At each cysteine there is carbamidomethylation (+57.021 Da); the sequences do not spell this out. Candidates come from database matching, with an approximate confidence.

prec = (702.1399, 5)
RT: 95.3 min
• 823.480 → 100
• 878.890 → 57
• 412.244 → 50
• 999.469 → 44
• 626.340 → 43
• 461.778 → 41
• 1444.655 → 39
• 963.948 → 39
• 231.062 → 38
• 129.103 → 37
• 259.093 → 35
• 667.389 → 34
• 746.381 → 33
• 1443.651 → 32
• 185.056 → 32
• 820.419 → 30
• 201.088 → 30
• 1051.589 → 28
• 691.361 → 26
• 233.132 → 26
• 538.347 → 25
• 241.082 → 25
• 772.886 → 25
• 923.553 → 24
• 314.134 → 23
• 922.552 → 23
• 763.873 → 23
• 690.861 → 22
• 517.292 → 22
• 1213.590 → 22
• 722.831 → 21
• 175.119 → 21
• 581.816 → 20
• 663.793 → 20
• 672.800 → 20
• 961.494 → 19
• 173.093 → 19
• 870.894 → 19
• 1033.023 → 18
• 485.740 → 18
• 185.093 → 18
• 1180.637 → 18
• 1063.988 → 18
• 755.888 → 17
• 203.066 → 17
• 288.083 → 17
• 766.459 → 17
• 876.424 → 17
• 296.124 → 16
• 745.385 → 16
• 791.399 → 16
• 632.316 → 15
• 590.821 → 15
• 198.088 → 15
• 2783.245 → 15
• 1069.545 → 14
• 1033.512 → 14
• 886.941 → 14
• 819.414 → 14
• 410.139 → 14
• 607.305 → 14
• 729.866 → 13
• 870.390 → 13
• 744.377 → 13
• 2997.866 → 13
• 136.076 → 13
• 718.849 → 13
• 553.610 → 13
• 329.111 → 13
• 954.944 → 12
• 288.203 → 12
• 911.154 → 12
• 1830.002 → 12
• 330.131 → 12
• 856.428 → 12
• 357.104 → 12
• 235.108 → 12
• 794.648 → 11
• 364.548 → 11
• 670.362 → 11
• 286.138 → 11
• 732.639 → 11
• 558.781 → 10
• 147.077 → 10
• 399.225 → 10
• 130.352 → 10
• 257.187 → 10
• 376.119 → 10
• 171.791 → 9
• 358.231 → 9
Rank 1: DDGSPTTRTFEHVPSEIGAEEAEEVGVEHLLR
Est. probability: 0.99
Formula: C149H232N42O56
Cleavages seen: 19 of 31
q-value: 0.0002
Protein: 26S proteasome non-ATPase regulatory subunit 7 (LOC113501489, A0A7E5WCL4)
Protein's organism: Trichoplusia ni
Order taken from the database: S4-H12, P14-E16, H29-L30
Annotation:
ion	m/z
internal AE-CO	173.093
y1	175.119
internal SP	185.093
internal AE	201.088
a2	203.066
b2	231.062
internal EE-H2O	241.082
internal EE	259.093
internal SPT	286.138
b3	288.083
y2	288.203
internal PSE-H2O	296.124
internal PSE	314.134
internal AEE	330.131
b4-H2O	357.104
y7++	412.244
y8++	461.778
y9-H2O++	517.292
y4	538.347
y10-H2O++	581.816
y10++	590.821
y11++	626.340
b12-H2O++	663.793
y5	667.389
b12++	672.800
y12++	690.861
y12++ M+1	691.361
y13-H2O++	746.381
y6	766.459
y15++	819.414
y7	823.480
b16-NH3++	870.390
b16-NH3++ M+1	870.894
b16++	878.890
y8	922.552
y8 M+1	923.553
b18-H2O++	954.944
b18++	963.948
b19++	999.469
y9	1051.589
b20++	1063.988
y10	1180.637
b13	1443.651
b13 M+1	1444.655

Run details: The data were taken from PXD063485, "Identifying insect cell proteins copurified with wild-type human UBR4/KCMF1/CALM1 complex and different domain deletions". Derived from Trichoplusia ni. The sample: strain: High Five cells; material: purified recombinant human UBR4/KCMF1/CALM1 complex with copurified insect proteins; extract: HisTrap affinity and size-exclusion purification. Peptides were generated by digestion with Asp-N. MS2 spectra: HCD, acquired on Orbitrap Exploris 480.